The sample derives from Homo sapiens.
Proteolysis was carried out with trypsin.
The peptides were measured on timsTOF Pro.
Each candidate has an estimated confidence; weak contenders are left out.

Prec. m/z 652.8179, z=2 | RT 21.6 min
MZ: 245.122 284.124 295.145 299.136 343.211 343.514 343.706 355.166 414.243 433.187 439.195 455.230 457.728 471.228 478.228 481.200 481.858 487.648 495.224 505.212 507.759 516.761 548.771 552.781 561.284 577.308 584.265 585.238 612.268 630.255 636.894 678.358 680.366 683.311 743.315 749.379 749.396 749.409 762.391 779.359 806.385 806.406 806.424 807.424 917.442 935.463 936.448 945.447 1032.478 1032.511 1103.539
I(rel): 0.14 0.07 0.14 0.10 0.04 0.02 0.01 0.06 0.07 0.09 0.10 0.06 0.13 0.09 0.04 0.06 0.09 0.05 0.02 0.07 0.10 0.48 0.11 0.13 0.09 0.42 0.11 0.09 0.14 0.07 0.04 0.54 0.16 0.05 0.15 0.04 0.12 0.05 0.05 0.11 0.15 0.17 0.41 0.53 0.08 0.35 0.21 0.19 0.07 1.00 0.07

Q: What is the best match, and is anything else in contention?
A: GGSAPEGATYAAPR - 0.99

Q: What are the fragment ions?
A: 284.124 -> int(PEG), 343.211 -> y3, 414.243 -> y4, 481.200 -> b6-18, 507.759 -> y10-18(2+), 516.761 -> y10(2+), 577.308 -> y5, 678.358 -> y6, 749.396 -> y7, 806.424 -> y8, 917.442 -> y9-18, 935.463 -> y9, 1032.511 -> y10, 1103.539 -> y11

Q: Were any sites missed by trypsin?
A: No missed cleavages.

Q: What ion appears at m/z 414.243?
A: Peak at m/z 414.243, assigned y4: the last 4 residues (AAPR), charge 1+.

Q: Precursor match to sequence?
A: Expected m/z 652.8151; deviation +4.3 ppm.